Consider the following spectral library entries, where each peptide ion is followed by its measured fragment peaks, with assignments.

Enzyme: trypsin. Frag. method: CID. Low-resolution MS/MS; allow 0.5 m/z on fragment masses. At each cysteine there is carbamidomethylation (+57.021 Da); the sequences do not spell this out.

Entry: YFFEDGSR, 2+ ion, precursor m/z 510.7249
228.1 [3],
283.0 [58] "a2+",
284.0 [13],
285.0 [2],
311.1 [37] "b2+",
312.0 [9],
319.0 [5] "y3+",
355.7 [3] "y6++",
359.1 [8],
371.0 [3],
417.1 [4] "y4-NH3+",
434.1 [12] "y4+",
435.1 [3] "y4+ M+1",
458.0 [6] "b3+",
459.0 [3],
472.2 [4],
490.7 [2],
492.0 [3],
493.0 [6],
494.0 [6],
495.1 [2],
499.0 [3],
501.4 [12] "p-H2O++",
502.0 [4],
503.0 [12],
553.2 [7],
563.0 [15] "y5+",
564.0 [5] "y5+ M+1",
587.0 [4] "b4+",
603.7 [6],
604.4 [2],
635.2 [6],
653.2 [16],
665.0 [3],
702.0 [3] "b5+",
710.1 [100] "y6+",
711.0 [35] "y6+ M+1",
712.0 [9],
793.1 [3],
857.0 [4]
Chance of being right: 99%

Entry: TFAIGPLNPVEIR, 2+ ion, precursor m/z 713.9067
249.0 [19] "b2+",
288.1 [22] "y2+",
320.0 [40] "b3+",
405.1 [26] "a4+",
433.1 [24] "b4+",
472.1 [29] "b5-H2O+",
490.1 [28] "b5+",
554.3 [60] "y10++",
555.0 [19],
589.9 [46] "y11++",
612.3 [18],
613.2 [66] "y5+",
614.1 [18] "y5+ M+1",
615.0 [25],
633.3 [18],
655.7 [22],
656.7 [18],
664.2 [18],
678.0 [18],
683.8 [25],
696.2 [34],
697.1 [18],
700.5 [18],
701.4 [31],
702.3 [33],
704.3 [92],
705.2 [79],
706.0 [27],
707.3 [33],
727.2 [21] "y6+",
754.5 [24],
755.2 [49],
836.3 [82],
837.2 [23],
861.0 [21],
937.3 [78] "y8+",
938.4 [54] "y8+ M+1",
950.1 [36],
994.2 [100] "y9+",
995.3 [69] "y9+ M+1"
Chance of being right: 99%